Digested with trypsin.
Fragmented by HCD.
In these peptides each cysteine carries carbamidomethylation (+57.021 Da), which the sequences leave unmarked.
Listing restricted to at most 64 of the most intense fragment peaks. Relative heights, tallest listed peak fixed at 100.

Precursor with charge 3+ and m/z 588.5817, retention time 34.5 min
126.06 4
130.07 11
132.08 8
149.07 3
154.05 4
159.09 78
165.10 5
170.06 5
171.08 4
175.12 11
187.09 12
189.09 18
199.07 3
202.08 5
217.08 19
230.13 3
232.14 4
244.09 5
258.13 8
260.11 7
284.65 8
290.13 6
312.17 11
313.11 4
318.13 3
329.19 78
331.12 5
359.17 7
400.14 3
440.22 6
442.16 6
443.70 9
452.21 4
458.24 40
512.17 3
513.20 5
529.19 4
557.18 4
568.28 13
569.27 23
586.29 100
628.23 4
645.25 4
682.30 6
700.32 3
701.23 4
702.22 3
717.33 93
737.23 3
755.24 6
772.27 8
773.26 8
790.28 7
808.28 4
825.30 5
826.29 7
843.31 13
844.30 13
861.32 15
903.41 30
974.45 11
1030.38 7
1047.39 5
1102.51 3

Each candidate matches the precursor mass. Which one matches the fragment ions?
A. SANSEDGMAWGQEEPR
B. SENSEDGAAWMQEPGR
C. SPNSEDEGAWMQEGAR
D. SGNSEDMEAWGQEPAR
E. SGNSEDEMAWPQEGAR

Answer: B
Ion types: b and y; matched: 1 for A, 17 for B, 1 for C, 1 for D and 1 for E.

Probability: 99%
Fragment ions: 159.09 imm(W), 165.10 y3++, 175.12 y1, 189.09 a2, 199.07 b2-H2O, 202.08 int(NS), 217.08 b2, 232.14 y2, 244.09 int(EN), 260.11 int(MQ), 284.65 y5-H2O++, 290.13 int(WM-CO), 312.17 y3-NH3, 313.11 b3-H2O, 318.13 int(WM), 329.19 y3, 331.12 b3, 359.17 y6++, 400.14 b4-H2O, 440.22 y4-H2O, 443.70 y7-NH3++, 452.21 y7++, 458.24 y4, 529.19 b5-H2O, 568.28 y5-H2O, 569.27 y5-NH3, 586.29 y5, 701.23 b7-H2O, 702.22 b7-NH3, 717.33 y6, 772.27 b8-H2O, 773.26 b8-NH3, 790.28 b8, 843.31 b9-H2O, 844.30 b9-NH3, 861.32 b9, 903.41 y7, 974.45 y8, 1047.39 b10, 1102.51 y10